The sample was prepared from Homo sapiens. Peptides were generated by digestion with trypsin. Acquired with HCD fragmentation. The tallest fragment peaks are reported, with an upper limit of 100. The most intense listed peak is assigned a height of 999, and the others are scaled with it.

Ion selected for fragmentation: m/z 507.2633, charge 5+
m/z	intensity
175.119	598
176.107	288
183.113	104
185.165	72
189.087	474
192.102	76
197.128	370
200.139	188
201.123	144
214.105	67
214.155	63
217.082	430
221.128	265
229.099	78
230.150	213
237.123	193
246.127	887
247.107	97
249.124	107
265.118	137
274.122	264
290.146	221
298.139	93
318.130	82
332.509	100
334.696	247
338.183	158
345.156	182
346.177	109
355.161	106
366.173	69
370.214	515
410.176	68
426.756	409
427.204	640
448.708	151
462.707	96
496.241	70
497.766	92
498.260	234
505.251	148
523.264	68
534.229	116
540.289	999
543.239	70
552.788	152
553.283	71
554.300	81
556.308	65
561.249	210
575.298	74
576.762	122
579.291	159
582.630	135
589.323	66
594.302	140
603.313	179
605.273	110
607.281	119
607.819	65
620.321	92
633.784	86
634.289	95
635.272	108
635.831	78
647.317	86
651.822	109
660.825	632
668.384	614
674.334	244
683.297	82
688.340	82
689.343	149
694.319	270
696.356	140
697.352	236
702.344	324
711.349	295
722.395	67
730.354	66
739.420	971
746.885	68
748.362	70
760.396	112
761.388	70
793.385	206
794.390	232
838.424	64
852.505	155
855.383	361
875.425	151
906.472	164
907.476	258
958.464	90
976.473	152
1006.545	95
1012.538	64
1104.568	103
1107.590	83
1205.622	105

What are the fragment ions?
175.119: y1 | 183.113: internal TV-H2O | 189.087: a2 | 200.139: internal AK | 201.123: internal TV | 214.105: y3^2 | 217.082: b2 | 230.150: internal TK | 246.127: internal C(+57.02)L-CO | 274.122: internal C(+57.02)L | 290.146: y2 | 318.130: b3 | 334.696: y5^2 | 338.183: y8^3 | 370.214: y6^2 | 410.176: y3-NH3 | 426.756: y7^2 | 427.204: y3 | 497.766: y8-H2O^2 | 498.260: y8-NH3^2 | 523.264: y4-NH3 | 534.229: internal FRDD | 540.289: y4 | 543.239: b5-H2O | 556.308: y9^2 | 561.249: b5 | 582.630: y14^3 | 594.302: b10-H2O^2 | 603.313: b10^2 | 620.321: y15^3 | 651.822: b11-H2O^2 | 660.825: b11^2 | 668.384: y5 | 674.334: b6 | 696.356: y17^3 | 702.344: b12-H2O^2 | 711.349: b12^2 | 722.395: y6-NH3 | 739.420: y6 | 852.505: y7 | 1012.538: y8 | 1205.622: b10

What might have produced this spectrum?
SETKDLLFRDDTVC(+57.02)LAKLHDR
How sure: 0.99
Alternative assignments: none

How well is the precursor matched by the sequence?
The deviation from the calculated m/z of 507.2633 is 0.0 ppm.

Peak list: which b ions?
b2, b3, b5, b6, b10, b11 and b12.

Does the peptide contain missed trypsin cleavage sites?
3: after K4, R9 and K17.

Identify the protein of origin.
Serotransferrin (TF, P02787), residues 643 to 663.